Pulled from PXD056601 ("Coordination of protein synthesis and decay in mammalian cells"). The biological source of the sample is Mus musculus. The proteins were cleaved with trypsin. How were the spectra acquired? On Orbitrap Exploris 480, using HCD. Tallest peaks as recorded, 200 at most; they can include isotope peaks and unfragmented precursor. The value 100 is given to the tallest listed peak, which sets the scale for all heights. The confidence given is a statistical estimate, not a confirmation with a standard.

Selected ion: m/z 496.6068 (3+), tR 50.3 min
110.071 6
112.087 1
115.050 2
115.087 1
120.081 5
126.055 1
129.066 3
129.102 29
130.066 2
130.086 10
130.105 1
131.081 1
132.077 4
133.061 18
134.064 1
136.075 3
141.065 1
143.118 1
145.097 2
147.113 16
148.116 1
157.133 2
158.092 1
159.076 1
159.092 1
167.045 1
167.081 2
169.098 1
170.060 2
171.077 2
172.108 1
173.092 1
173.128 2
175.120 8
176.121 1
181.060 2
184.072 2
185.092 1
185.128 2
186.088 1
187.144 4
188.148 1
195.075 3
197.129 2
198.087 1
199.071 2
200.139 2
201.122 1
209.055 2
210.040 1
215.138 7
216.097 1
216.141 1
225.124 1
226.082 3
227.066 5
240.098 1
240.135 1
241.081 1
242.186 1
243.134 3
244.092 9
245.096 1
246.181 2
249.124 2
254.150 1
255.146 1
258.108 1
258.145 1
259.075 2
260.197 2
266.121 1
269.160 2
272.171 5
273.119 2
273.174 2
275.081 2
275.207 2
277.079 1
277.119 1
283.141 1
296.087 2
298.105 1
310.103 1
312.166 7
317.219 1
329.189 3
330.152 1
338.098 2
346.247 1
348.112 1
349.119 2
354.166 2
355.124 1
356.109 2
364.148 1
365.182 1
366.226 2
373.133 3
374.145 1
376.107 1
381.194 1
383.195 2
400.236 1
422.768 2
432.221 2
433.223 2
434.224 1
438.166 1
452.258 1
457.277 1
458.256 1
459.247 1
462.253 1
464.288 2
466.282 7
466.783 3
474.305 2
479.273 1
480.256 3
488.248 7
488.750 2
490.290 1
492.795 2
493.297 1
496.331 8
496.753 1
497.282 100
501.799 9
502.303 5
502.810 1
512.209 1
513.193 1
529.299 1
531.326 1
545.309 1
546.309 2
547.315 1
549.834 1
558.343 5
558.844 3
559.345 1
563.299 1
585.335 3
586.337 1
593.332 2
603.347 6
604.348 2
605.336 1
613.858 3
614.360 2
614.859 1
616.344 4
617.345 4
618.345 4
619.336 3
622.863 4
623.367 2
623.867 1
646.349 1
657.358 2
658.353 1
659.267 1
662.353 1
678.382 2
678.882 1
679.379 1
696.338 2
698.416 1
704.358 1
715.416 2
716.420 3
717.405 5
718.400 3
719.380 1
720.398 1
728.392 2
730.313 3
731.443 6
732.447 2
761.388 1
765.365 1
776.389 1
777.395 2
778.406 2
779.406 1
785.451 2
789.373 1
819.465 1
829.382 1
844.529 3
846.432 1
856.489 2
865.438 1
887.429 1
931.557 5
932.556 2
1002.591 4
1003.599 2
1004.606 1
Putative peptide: DQELASLKEQAKK
Probability: 0.99
Molecular formula: C63H110N18O23
Theoretical neutral mass: 1486.7991 Da
Mass error: -0.4 ppm
Matched intensity: 32%
Protein match: Nuclear mitotic apparatus protein 1 (Numa1, E9Q7G0)
Protein positions: 512-524
Taxon: Mus musculus
Neutral mass: 1486.799 Da
Order not fixed by the main ion series: D1-Q2
Fragment ions: 129.102 [y1-18], 130.086 [y1-17], 130.105 [y1-18 M+1], 147.113 [y1], 148.116 [y1 M+1], 216.097 [a2], 226.082 [b2-18], 227.066 [b2-17], 244.092 [b2], 245.096 [b2 M+1], 275.207 [y2], 346.247 [y3], 355.124 [b3-18], 356.109 [b3-17], 366.226 [y6^2], 373.133 [b3], 422.768 [y7^2], 457.277 [y4-17], 466.282 [y8^2], 466.783 [y8^2 M+1], 474.305 [y4], 492.795 [y9-18^2], 493.297 [y9-18^2 M+1], 501.799 [y9^2], 502.303 [y9^2 M+1], 549.834 [y10-17^2], 558.343 [y10^2], 558.844 [y10^2 M+1], 559.345 [y10^2 M+2], 585.335 [y5-18], 586.337 [y5-18 M+1], 603.347 [y5], 604.348 [y5 M+1], 613.858 [y11-18^2], 614.360 [y11-18^2 M+1], 614.859 [y11-18^2 M+2], 622.863 [y11^2], 623.367 [y11^2 M+1], 623.867 [y11^2 M+2], 662.353 [b12-18^2], 678.382 [y12-17^2], 678.882 [y12-17^2 M+1], 679.379 [y12-17^2 M+2], 731.443 [y6], 732.447 [y6 M+1], 844.529 [y7], 931.557 [y8], 932.556 [y8 M+1], 1002.591 [y9], 1003.599 [y9 M+1], 1004.606 [y9 M+2]